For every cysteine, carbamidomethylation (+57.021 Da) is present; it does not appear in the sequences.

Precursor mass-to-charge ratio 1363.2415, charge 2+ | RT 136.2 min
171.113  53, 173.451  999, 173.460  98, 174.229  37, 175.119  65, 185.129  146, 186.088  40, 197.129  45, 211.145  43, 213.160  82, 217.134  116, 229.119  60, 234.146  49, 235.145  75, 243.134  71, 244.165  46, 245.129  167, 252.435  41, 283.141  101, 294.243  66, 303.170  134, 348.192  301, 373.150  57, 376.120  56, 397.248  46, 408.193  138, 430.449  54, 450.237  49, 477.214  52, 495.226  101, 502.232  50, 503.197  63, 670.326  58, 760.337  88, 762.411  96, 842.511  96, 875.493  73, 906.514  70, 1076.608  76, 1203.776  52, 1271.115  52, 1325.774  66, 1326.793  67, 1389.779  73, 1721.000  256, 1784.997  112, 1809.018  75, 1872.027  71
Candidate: LAYVPFYSPNAIAELAVSLAM[Oxidation]SLLR
ID confidence: 90%
Modified residues: oxidation on M21
Formula: C127H201N29O35S
Monoisotopic mass: 2724.4561 Da
Backbone bonds with an ion: 8 of 24
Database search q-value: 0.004
Residues whose order the peaks leave open: L1-A2, V4-Y7, P9-I12, A13-L15, A16-V17, S18-L24
Peak labels: 175.119 y1, 185.129 b2, 348.192 b3, 842.511 y8-CH4SO, 906.514 y8, 1076.608 y10, 1325.774 y13-CH4SO, 1389.779 y13, 1721.000 y17-CH4SO, 1784.997 y17, 1872.027 y18

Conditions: Taxon: Fusobacterium nucleatum subsp. nucleatum ATCC 23726. The sample: strain: ATCC 23726; material: cells; genome: NZ_CP028109.1. Protein digestion was performed with trypsin. The measurements used Orbitrap Fusion as the mass spectrometer and HCD for fragmentation.